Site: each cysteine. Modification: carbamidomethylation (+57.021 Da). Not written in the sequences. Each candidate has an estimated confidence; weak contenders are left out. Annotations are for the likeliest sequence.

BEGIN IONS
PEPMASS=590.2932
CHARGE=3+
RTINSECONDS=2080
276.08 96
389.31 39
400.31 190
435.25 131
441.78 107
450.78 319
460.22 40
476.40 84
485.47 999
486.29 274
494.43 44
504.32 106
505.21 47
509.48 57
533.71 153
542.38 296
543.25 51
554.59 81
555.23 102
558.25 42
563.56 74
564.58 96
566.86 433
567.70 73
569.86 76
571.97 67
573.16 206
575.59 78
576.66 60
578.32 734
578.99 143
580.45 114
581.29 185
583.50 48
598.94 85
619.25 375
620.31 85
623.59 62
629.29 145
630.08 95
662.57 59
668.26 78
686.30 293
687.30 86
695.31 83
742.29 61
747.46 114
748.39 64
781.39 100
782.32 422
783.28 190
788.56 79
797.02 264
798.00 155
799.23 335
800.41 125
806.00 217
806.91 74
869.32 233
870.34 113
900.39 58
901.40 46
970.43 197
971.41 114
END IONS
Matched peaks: 276.08: y2 +TR, 389.31: y3 +I, 504.32: y4 +D, 619.25: y5 +D, 782.32: y6 +Y, 869.32: y7 +S, 435.25: y7++, 970.43: y8 +T, 542.38: y9++ +I, 598.94: y10++ +I, 806.00: y14++, 460.22: b5, 573.16: b6 +I, 686.30: b7 +I, 799.23: b8 +I, 400.31: b8++, 900.39: b9 +T, 450.78: b9++, 494.43: b10++ +S, 747.46: b14++, 797.02: y14-H2O++, 555.23: b6-H2O, 668.26: b7-H2O, 781.39: b8-H2O, 441.78: b9-H2O++, 566.86: b11-H2O++, 485.47: y8++ or b10-H2O++, 505.21: y4 isotope, 620.31: y5 isotope, 687.30: b7 isotope, 783.28: y6 isotope, 800.41: b8 isotope, 870.34: y7 isotope, 971.41: y8 isotope
Likeliest peptide: SADADIIITSYDDITR - 99%
Modified residues: none
Calculated monoisotopic mass: 1767.8527 Da
Cleavages seen: 11 of 15
Neutral mass: 1767.858 Da
Order not fixed by the main ion series: S1-A2, D3-D5, T15-R16

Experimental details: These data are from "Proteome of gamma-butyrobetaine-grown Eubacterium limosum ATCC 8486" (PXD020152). The sample was taken from Eubacterium limosum. Cleavage enzyme: trypsin. Instrument used: Orbitrap Fusion. The fragment scans are low resolution (about ±0.5 m/z).